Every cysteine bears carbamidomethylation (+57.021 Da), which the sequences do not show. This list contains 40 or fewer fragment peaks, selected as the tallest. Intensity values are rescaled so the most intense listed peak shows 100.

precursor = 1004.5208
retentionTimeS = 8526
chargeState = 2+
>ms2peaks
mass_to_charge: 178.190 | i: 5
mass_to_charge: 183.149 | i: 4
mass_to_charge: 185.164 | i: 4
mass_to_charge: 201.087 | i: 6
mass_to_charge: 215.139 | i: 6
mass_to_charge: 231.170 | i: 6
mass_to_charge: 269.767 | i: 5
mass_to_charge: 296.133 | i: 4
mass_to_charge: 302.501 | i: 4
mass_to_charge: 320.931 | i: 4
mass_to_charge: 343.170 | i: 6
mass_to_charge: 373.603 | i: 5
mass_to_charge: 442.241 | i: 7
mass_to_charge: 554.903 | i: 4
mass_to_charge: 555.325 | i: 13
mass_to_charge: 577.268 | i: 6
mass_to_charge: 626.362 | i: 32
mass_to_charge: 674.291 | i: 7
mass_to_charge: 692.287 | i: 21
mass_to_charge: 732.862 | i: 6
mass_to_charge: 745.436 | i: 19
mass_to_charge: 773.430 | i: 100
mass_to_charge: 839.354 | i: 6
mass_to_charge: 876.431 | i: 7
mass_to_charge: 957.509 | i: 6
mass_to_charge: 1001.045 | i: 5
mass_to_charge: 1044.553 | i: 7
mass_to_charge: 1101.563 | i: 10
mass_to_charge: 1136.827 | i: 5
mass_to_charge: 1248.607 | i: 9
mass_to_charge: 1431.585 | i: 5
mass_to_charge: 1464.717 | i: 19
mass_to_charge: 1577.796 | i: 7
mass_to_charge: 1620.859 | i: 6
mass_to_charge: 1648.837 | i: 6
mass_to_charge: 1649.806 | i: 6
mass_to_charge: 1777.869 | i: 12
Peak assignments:
773.430,b(7)
626.362,b(6)
1464.717,b(14)
745.436,a(7)
555.325,b(5)
1777.869,b(17)
1101.563,b(11)
1577.796,b(15)
442.241,b(4)
1044.553,b(10)
1648.837,b(16)
231.170,y(2)
343.170,b(3)
732.862,b(14)++
201.087,internal-AE
957.509,b(9)
Shortlist:
* RADVLAFPSSGFTDLAEIV - confident
Mods: none
Calculated mass: 2007.0313 Da
Precursor mass error: -2.1 ppm
Matched intensity: 67%
Bond coverage: 12 of 18
Precursor neutral mass: 2007.027 Da
Peptide ends: one end was not made by the enzyme
Stretches of unproven order: R1-D3, P8-S9, F12-D14, I18-V19

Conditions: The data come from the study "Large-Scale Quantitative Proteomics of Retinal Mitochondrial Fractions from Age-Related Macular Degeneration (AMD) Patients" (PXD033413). The sample originates from Homo sapiens. The sample: material: retinal pigment epithelium, organelle-enriched fraction; clinical group: early AMD (Minnesota Grading System stage 2). The digest was prepared with trypsin. Instrument: Orbitrap Fusion Lumos.